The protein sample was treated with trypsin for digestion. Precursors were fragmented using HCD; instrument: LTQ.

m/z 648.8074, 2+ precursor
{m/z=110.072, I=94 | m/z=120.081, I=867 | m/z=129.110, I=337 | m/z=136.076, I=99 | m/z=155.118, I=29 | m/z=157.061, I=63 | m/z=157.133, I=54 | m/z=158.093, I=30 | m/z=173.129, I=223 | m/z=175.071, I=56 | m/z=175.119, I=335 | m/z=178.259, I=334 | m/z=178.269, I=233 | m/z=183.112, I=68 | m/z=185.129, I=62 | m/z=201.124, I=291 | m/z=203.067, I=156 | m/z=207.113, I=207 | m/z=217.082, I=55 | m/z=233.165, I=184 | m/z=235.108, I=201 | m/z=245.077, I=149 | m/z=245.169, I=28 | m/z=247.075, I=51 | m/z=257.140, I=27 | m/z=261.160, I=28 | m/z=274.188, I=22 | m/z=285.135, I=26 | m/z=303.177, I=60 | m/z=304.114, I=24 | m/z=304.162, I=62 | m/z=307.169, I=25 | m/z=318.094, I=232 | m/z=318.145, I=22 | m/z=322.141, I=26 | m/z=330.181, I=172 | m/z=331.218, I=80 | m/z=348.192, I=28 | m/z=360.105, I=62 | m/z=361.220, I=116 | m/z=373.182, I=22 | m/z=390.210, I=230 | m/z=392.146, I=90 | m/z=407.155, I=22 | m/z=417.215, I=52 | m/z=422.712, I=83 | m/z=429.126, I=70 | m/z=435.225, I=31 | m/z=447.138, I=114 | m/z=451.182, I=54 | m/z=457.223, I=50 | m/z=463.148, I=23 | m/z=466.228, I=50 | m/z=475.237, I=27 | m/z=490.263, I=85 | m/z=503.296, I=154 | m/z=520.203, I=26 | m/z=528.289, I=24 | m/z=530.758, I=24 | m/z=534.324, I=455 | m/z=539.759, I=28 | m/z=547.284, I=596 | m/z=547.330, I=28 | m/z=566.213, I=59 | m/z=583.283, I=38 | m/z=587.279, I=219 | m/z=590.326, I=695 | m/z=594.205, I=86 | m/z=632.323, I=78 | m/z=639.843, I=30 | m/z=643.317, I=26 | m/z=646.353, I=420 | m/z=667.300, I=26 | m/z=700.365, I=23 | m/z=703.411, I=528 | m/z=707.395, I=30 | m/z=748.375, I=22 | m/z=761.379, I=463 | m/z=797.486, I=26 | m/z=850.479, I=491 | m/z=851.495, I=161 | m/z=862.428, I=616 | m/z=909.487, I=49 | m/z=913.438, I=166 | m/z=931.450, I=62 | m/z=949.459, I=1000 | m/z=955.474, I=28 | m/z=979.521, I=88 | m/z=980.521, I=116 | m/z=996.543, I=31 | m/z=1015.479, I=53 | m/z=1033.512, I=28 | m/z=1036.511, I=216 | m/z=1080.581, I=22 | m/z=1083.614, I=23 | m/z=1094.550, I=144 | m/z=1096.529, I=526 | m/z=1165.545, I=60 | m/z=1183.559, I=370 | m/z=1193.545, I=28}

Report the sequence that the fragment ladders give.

Precursor m/z 648.8074 at 2+ works out to 1295.600 Da neutral mass.

Start at 19.018 (water plus a proton) and follow the y series from the C-terminus:
y1 175.119: +156.101 = R
y2 303.177: +128.058 = Q
y3 390.210: +87.033 = S
y4 503.296: +113.086 = L/I
y5 590.326: +87.030 = S
y6 703.411: +113.085 = L/I
y7 850.479: +147.068 = F
y8 979.521: +129.042 = E
y9 1094.550: +115.029 = D
Remaining mass between the last y ion and MH+: 202.06 = a mass that would fit D + S

b ladder as read from the N-terminus, with a proton (1.007) as the base:
b2 203.067: +202.060 = a mass that would fit A + M, or D + S
b3 318.094: +115.027 = D
b4 447.138: +129.044 = E
b5 594.205: +147.067 = F

What the steps support is {202.060}DEFLSLSQR; they leave the rest open. Leu and Ile weigh the same, so both are written L.

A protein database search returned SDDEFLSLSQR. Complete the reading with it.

202.060 = SD (calculated 202.059)
The peptide's calculated mass is 1295.599 Da.

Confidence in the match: high, 99%
Peak assignments:
mz,ion
175.119,y1
303.177,y2
390.210,y3
503.296,y4
590.326,y5
703.411,y6
850.479,y7
979.521,y8
490.263,y8++
1094.550,y9
203.067,b2
318.094,b3
447.138,b4
594.205,b5
158.093,y1-NH3
373.182,y3-NH3
429.126,b4-H2O
175.071,a2
566.213,a5
330.181,internal-FLS-H2O
348.192,internal-FLS
360.105,internal-DDE
392.146,internal-DEF
120.081,Imm-F
Likely interfering peptide: GAGRPVEIEAVYIPEEGR (3+), giving y5 587.279, y6 700.365, b9 909.487, b10 980.521